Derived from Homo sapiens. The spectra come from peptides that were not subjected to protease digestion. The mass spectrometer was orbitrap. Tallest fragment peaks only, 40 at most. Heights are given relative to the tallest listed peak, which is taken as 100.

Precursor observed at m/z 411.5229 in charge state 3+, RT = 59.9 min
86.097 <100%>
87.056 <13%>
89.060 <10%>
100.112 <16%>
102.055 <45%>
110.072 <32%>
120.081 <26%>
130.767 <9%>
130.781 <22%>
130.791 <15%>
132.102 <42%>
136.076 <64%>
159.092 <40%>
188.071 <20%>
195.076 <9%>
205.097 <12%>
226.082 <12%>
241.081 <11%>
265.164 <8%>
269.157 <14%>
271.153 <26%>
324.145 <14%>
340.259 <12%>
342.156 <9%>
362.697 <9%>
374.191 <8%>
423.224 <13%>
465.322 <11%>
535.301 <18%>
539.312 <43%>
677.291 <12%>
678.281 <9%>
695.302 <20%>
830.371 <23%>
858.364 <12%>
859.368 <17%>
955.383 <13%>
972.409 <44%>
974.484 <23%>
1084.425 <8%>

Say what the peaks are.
[(86.10, "L/I immonium"), (87.06, "N immonium"), (102.06, "E immonium"), (110.07, "H immonium"), (120.08, "F immonium"), (132.10, "y1"), (136.08, "Y immonium"), (159.09, "W immonium"), (324.15, "b2"), (677.29, "b5-18"), (695.30, "b5"), (830.37, "a6"), (858.36, "b6"), (955.38, "b7-17"), (972.41, "b7"), (1084.43, "b8-17")]

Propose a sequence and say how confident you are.
1) WHHSFYNEL (confidence 99%)

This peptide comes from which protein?
Actin, aortic smooth muscle (ACTA2, P62736), residues 88 to 96 (other genes whose proteins hold it: 1).

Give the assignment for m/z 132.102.
Identity of m/z 132.102: y1 - the last residue (L), charge 1+.

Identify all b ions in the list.
b2, b5, b6 and b7.